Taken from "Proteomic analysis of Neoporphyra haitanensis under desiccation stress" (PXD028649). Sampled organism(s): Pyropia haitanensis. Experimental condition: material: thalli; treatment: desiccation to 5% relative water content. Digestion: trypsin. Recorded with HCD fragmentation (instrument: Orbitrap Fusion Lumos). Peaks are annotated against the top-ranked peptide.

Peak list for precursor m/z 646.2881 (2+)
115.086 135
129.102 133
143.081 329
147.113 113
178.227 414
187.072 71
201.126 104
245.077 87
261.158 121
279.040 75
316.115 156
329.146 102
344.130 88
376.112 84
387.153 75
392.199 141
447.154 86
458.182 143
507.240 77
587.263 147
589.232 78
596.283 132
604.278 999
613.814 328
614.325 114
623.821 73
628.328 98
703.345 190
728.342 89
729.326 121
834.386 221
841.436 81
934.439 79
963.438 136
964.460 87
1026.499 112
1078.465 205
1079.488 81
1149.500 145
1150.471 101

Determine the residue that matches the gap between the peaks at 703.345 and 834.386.
Gap 131.041: methionine (M), residue mass 131.040.

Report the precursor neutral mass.
Evaluating 2 × (m/z − 1.00728) gives 1290.562 Da.

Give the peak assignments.
115.09 -> a2; 129.10 -> y1-H2O; 143.08 -> b2; 147.11 -> y1; 187.07 -> internal-AD; 245.08 -> internal-DE; 261.16 -> y2; 316.12 -> internal-ADE; 329.15 -> b4; 344.13 -> internal-PDM; 387.15 -> internal-AADE; 392.20 -> y3; 447.15 -> internal-ADEM; 458.18 -> b5; 589.23 -> b6; 604.28 -> y5; 703.35 -> y6; 834.39 -> y7; 963.44 -> y8; 1078.47 -> y9; 1149.50 -> y10

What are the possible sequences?
AAADEMVPDMNK, firm

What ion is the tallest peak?
The peak at m/z 604.278 is assigned to y5, which represents the last 5 residues (PDMNK), charge 1+.